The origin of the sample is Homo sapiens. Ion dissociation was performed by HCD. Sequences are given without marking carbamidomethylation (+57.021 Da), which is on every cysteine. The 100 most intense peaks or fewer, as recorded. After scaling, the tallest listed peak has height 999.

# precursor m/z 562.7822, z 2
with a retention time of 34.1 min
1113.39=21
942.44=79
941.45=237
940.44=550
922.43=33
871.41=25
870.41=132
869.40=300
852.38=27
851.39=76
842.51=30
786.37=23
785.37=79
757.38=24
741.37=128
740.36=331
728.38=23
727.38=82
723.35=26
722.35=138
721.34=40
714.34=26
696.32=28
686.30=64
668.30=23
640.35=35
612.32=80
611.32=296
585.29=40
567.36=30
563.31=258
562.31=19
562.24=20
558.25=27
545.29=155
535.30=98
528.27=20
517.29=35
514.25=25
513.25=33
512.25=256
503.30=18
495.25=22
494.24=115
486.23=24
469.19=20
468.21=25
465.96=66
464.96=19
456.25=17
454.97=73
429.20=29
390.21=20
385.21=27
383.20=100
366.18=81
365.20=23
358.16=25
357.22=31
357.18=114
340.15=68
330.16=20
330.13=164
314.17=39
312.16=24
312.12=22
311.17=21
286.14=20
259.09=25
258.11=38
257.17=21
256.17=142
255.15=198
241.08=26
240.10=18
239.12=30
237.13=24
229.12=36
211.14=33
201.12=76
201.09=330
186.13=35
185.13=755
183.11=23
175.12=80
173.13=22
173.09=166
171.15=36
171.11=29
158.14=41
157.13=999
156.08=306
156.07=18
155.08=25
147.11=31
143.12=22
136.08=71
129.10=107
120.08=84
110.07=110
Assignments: 110.07 imm H; 156.08 y1; 157.13 a2; 158.14 a2 isotope; 173.09 internal AE-CO; 185.13 b2; 186.13 b2 isotope; 201.09 internal AE; 201.12 internal EV-CO; 229.12 internal EV; 237.13 y2-H2O; 240.10 internal EQ-H2O; 241.08 internal EE-H2O; 255.15 y2; 256.17 b3; 257.17 b3 isotope; 258.11 internal EQ; 259.09 internal EE; 312.12 internal AEE-H2O; 314.17 internal LAE; 330.13 internal AEE; 340.15 internal EEV-H2O; 357.18 internal VEQ; 357.22 a4; 358.16 internal EEV; 365.20 y3-H2O; 366.18 y3-NH3; 383.20 y3; 385.21 b4; 429.20 internal AEEV; 456.25 internal VEQV; 494.24 y4-H2O; 495.25 y4-H2O isotope; 512.25 y4; 513.25 y4 isotope; 611.32 y5; 612.32 y5 isotope; 722.35 y6-H2O; 723.35 y6-H2O isotope; 740.36 y6; 741.37 y6 isotope; 851.39 y7-H2O; 852.38 y7-H2O isotope; 869.40 y7; 870.41 y7 isotope; 871.41 y7 2nd isotope; 922.43 y8-H2O; 940.44 y8; 941.45 y8 isotope; 942.44 y8 2nd isotope
Peptide candidates: {"ALAEEVEQVH": "99%"}
Modified residues: none
Precursor mass error: -1.0 ppm
Intensity explained: 76%
Cleavages seen: 8 of 9
Species: Homo sapiens